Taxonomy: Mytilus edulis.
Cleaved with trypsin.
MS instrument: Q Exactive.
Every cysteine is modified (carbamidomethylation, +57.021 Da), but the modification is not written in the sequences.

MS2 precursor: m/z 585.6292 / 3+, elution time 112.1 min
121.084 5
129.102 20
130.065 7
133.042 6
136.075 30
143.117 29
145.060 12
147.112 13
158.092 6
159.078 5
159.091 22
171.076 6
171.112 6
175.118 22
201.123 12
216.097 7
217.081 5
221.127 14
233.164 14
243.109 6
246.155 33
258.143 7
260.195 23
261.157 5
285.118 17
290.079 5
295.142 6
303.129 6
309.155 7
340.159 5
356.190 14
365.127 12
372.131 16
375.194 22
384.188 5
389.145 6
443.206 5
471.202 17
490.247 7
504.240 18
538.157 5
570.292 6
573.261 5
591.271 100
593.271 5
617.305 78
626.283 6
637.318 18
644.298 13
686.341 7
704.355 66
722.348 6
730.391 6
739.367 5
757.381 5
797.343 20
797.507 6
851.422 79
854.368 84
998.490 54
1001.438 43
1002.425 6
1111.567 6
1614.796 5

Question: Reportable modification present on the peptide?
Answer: No, there is none to report.

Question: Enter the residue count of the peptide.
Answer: It contains 16 residues.

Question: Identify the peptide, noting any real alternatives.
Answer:
  SGASVNQLFFLSEEAR (99%)

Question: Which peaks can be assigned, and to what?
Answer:
145.060	b2
158.092	y1-NH3
159.078	internal AS
175.118	y1
201.123	internal LS
216.097	b3
217.081	internal SE
233.164	internal LF-CO
243.109	internal NQ
246.155	y2
258.143	internal ASV
261.157	internal LF
285.118	b4-H2O
295.142	internal FF
303.129	b4
356.190	internal NQL
375.194	y3
384.188	b5-H2O
504.240	y4
573.261	y5-H2O
591.271	y5
626.283	b7-H2O
644.298	b7
686.341	y6-H2O
704.355	y6
739.367	b8-H2O
757.381	b8
851.422	y7
998.490	y8
1111.567	y9

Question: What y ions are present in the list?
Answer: y1, y2, y3, y4, y5, y6, y7, y8 and y9.

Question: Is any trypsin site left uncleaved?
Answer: Missed cleavages: none.

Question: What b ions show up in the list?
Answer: b2, b3, b4, b7 and b8.